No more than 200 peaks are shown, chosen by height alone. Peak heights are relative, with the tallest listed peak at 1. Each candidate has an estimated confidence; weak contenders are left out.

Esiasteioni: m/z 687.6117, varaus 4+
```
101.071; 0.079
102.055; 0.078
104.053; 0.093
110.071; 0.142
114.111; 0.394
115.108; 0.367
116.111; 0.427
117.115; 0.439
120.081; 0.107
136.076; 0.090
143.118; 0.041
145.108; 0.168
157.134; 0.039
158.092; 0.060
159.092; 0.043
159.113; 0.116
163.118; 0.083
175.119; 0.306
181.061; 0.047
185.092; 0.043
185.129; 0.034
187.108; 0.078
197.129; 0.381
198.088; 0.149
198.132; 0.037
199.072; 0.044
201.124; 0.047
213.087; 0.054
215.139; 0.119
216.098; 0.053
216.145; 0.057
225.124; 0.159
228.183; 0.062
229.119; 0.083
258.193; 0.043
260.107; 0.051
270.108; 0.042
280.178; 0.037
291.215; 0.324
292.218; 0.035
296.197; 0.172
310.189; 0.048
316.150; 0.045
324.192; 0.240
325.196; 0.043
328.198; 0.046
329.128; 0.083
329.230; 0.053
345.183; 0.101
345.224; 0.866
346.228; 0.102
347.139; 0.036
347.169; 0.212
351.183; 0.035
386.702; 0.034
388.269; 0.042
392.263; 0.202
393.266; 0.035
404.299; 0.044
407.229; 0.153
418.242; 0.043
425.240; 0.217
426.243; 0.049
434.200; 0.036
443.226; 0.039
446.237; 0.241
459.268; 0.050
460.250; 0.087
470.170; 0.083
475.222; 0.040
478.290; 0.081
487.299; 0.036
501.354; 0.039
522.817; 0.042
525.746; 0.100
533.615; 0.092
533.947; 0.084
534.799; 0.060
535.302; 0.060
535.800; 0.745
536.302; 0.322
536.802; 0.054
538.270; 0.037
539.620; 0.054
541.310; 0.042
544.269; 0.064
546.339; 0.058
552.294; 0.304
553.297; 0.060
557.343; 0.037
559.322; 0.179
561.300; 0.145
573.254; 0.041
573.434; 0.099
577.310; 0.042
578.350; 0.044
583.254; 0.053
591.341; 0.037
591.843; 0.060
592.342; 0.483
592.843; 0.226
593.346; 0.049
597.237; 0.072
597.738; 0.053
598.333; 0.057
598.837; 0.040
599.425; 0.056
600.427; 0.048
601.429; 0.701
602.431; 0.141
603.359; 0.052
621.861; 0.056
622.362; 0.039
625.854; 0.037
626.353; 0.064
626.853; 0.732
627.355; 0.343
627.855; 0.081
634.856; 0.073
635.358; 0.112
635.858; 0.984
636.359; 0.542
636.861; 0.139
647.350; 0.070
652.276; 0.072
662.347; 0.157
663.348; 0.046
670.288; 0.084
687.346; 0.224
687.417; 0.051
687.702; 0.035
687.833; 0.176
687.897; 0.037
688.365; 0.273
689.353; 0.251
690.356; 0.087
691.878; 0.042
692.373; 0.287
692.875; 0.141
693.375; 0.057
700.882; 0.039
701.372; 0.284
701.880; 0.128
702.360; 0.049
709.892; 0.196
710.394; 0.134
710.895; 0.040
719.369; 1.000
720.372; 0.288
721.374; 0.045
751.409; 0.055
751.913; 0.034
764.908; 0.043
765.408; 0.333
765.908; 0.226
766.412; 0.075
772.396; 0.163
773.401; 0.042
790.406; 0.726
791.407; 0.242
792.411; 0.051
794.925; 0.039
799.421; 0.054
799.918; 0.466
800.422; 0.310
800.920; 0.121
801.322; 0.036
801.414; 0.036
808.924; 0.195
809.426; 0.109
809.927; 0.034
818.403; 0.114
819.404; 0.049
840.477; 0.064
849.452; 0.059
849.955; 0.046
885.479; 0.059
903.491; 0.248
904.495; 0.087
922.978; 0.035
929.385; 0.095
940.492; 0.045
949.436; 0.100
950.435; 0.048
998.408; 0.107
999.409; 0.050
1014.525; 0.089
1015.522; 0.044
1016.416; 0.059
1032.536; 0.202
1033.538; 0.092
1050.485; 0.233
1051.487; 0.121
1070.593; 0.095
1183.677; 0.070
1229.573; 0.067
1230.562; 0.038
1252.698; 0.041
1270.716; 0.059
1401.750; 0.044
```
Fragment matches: 175.119 y1 +R | 345.224 y3 +GI | 460.250 y4 +D | 561.300 y5 +T | 662.347 y6 +T | 719.369 y7 +G | 790.406 y8 +A | 903.491 y9 +I | 1032.536 y10 +E | 216.145 b1 +[+144.1021]-A | 329.230 b2 +L | 601.429 b3 +K[+144.1021] | 478.290 b6^2 +PPC[+57.0215] | 1070.593 b7 +D | 535.800 b7^2 | 1183.677 b8 +L | 592.342 b8^2 | 1270.716 b9 +S | 635.858 b9^2 | 1401.750 b10 +M | 701.372 b10^2 | 765.408 b11^2 +Q | 808.924 b12^2 +S | 922.978 b14^2 +VE | 158.092 y1-NH3 | 328.198 y3-NH3 | 443.226 y4-NH3 | 544.269 y5-NH3 | 351.183 y7-H2O^2 | 772.396 y8-H2O | 386.702 y8-H2O^2 | 885.479 y9-H2O | 1014.525 y10-H2O | 1252.698 b9-H2O | 626.853 b9-H2O^2 | 692.373 b10-H2O^2 | 799.918 b12-H2O^2 | 849.452 b13-H2O^2 | 573.434 a3 | 157.134 int(IA-CO) | 159.113 int(SV-CO) | 185.129 int(IA) | 187.108 int(SV) | 198.088 int(QS-H2O) | 201.124 int(LS) | 216.098 int(QS) | 229.119 int(DL) | 260.107 int(MQ) | 316.150 int(DLS) | 329.128 int(SMQ-H2O) | 347.139 int(SMQ) | 470.170 int(PPC[+57.0215]D) | 583.254 int(PPC[+57.0215]DL) | 670.288 int(PPC[+57.0215]DLS) | 101.071 Q immonium | 102.055 E immonium | 104.053 M immonium | 145.108 tag ion | 114.111 tag reporter | 115.108 tag reporter | 116.111 tag reporter | 117.115 tag reporter | 346.228 y3 13C | 536.302 b7^2 13C | 536.802 b7^2 13C2 | 592.843 b8^2 13C | 593.346 b8^2 13C2 | 602.431 b3 13C | 627.355 b9-H2O^2 13C | 627.855 b9-H2O^2 13C2 | 636.359 b9^2 13C | 636.861 b9^2 13C2 | 663.348 y6 13C | 692.875 b10-H2O^2 13C | 693.375 b10-H2O^2 13C2 | 701.880 b10^2 13C | 720.372 y7 13C | 721.374 y7 13C2 | 765.908 b11^2 13C | 766.412 b11^2 13C2 | 773.401 y8-H2O 13C | 791.407 y8 13C | 792.411 y8 13C2 | 800.422 b12-H2O^2 13C | 800.920 b12-H2O^2 13C2 | 809.426 b12^2 13C | 809.927 b12^2 13C2 | 849.955 b13-H2O^2 13C | 904.495 y9 13C | 1015.522 y10-H2O 13C | 1033.538 y10 13C
What it could be: {"[+144.1021]-ALK[+144.1021]PPC[+57.0215]DLSMQSVEIAGTTDGIR": "almost certain, 99%"}
Modifications: an iTRAQ 4-plex tag on the N-terminus, an iTRAQ 4-plex tag on K3 and carbamidomethylation on C6; Calculated mass: 2746.4237 Da; Precursor mass error: -2.2 ppm; Share of listed intensity explained: 65%; Bond coverage: 19 of 22; Species: Mus musculus; Order not fixed by the main ion series: P4-C6, G21-I22

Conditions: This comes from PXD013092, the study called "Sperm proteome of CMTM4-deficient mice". The sample was sourced from Mus musculus. Experimental condition: material: sperm; itraq mix: Cmtm4 knockout and wild type. Enzyme used for proteolysis: trypsin. Instrument = Q Exactive.